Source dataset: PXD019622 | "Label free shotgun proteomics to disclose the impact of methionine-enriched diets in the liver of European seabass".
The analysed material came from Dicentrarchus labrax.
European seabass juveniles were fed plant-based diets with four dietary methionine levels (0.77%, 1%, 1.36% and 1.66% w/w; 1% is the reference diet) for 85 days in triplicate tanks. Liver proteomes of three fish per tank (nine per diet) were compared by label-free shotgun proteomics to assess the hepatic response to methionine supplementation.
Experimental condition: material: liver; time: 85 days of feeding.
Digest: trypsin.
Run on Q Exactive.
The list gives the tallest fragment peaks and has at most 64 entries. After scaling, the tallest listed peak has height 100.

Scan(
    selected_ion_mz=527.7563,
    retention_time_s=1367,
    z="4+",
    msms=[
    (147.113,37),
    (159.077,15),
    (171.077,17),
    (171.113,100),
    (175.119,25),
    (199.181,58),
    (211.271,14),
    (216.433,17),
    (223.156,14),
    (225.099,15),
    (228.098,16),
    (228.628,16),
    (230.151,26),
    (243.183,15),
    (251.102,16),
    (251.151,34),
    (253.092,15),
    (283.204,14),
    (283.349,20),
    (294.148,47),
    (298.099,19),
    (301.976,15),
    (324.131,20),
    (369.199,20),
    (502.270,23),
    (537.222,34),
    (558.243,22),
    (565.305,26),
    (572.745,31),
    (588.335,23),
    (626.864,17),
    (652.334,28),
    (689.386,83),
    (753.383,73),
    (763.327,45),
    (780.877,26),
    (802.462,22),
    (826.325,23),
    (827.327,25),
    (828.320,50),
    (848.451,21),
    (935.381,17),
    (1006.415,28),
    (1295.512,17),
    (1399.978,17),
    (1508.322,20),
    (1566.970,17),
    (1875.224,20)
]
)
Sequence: VAVNTHC[Carbamidomethyl]HADHITSTGLM[Oxidation]K, 90%
PTMs: carbamidomethylation on C7 and oxidation on M18 | Formula: C87H142N28O29S2 | Explained intensity: 39% | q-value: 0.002 | Source protein: Persulfide dioxygenase ETHE1, mitochondrial (ethe1, A0A8P4KDW4) | Precursor neutral mass: 2106.996 Da
Identified fragments: 147.113 y1; 171.113 b2; 230.151 y2-64; 294.148 y2; 324.131 internal-HAD; 502.270 y9^2; 565.305 y5; 588.335 y6-64; 652.334 y6; 689.386 y7-64; 753.383 y7; 848.451 y8-18